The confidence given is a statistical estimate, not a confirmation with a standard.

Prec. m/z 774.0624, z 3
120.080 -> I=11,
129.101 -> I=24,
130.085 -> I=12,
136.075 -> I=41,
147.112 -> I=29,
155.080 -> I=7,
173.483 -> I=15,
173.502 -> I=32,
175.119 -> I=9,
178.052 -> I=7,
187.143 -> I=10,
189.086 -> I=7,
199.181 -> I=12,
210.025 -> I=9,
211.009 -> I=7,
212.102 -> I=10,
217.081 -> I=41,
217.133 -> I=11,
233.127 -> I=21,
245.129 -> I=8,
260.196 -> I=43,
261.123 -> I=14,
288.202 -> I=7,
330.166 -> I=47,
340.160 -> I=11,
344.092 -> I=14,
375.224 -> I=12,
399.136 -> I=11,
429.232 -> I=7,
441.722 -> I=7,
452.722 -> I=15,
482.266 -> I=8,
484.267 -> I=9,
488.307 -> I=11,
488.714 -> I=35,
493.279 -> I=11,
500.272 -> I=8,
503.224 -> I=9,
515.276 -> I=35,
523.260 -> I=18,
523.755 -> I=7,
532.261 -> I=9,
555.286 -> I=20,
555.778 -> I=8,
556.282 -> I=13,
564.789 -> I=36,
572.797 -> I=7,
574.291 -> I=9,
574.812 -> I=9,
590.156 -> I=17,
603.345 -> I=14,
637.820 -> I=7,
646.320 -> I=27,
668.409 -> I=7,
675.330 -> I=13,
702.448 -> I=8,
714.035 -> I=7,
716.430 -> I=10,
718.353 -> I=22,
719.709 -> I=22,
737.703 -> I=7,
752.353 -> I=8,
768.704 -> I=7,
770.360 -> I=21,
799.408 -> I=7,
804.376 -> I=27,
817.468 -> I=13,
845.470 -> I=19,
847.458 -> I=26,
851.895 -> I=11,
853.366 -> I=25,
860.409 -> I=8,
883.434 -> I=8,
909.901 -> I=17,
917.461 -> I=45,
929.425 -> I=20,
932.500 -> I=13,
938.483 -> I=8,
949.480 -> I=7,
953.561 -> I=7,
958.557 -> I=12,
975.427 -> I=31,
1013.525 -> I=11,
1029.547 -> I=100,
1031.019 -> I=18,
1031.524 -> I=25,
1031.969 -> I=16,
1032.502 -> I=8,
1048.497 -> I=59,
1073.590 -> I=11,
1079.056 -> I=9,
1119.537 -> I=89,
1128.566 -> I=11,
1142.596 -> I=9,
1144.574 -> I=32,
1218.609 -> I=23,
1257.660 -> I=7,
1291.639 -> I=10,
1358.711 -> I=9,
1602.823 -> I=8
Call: YPGGQSKPFTIDPDDTILDLK
Reliability: 0.99
Theoretical neutral mass: 2319.1634 Da; Precursor mass error: +0.8 ppm; Cleavages seen: 16 of 20; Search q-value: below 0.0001; Protein match: 2'-5'-oligoadenylate synthase-like protein 2 (Oasl2, Q9Z2F2); Order not shown by the fragments: G3-Q5, S6-K7, P8-F9
Matched peaks: 120.080 -> Imm-F; 129.101 -> y1-H2O; 130.085 -> y1-NH3; 136.075 -> Imm-Y; 147.112 -> y1; 212.102 -> internal PGG; 233.127 -> a2; 260.196 -> y2; 261.123 -> b2; 330.166 -> internal TID; 340.160 -> internal PGGQ; 375.224 -> y3; 488.307 -> y4; 503.224 -> b5; 515.276 -> y9++; 523.260 -> b10-H2O++; 523.755 -> b10-NH3++; 532.261 -> b10++; 555.286 -> internal PGGQSK; 572.797 -> y10++; 574.291 -> internal PFTID; 646.320 -> b12++; 702.448 -> y6; 718.353 -> b7; 719.709 -> y20+++; 752.353 -> b14++; 817.468 -> y7; 851.895 -> b16-NH3++; 860.409 -> b16++; 932.500 -> y8; 1029.547 -> y9; 1079.056 -> y20++; 1144.574 -> y10; 1257.660 -> y11; 1291.639 -> b12; 1358.711 -> y12; 1602.823 -> y14

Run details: The biological source of the sample is Mus musculus. The protein sample was treated with trypsin for digestion. Spectra were acquired by HCD fragmentation; the instrument was Orbitrap Fusion Lumos.